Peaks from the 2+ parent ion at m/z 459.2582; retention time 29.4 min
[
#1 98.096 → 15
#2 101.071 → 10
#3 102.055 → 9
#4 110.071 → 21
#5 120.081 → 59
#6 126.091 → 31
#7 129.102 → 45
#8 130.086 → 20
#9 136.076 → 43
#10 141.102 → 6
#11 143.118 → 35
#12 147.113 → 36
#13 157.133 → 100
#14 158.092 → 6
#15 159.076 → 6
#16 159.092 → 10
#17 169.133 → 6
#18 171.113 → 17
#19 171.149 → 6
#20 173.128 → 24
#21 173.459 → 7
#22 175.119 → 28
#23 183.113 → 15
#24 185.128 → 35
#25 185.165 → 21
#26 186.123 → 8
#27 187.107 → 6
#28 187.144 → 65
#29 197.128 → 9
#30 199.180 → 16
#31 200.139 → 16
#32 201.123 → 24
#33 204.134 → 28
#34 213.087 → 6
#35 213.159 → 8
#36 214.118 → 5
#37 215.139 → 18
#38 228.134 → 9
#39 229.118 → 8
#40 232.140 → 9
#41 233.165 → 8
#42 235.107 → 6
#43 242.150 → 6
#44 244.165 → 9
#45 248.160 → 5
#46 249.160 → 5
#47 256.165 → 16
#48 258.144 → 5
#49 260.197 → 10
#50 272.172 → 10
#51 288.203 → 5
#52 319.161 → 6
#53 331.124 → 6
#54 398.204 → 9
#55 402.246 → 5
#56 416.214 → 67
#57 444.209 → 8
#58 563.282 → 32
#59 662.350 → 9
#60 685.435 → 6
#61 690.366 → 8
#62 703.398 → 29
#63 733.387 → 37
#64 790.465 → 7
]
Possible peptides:
- AIAVFPDGK (prob. 0.99)
Modifications: none; Calculated monoisotopic mass: 916.5018 Da; Explained intensity: 44%; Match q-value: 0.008; Observed mass: 916.502 Da; Residues the ladder does not order: A1-I2
Peak annotations:
147.113 y1 +K
204.134 y2 +G
319.161 y3 +D
416.214 y4 +P
563.282 y5 +F
662.350 y6 +V
733.387 y7 +A
185.128 b2 +AI
256.165 b3 +A
129.102 y1-H2O
130.086 y1-NH3
186.123 y2-H2O
187.107 y2-NH3
398.204 y4-H2O
157.133 a2
120.081 imm F

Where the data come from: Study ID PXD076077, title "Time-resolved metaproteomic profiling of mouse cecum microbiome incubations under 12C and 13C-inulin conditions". Proteolysis was carried out with trypsin. Fragmentation: HCD; instrument: Orbitrap Fusion.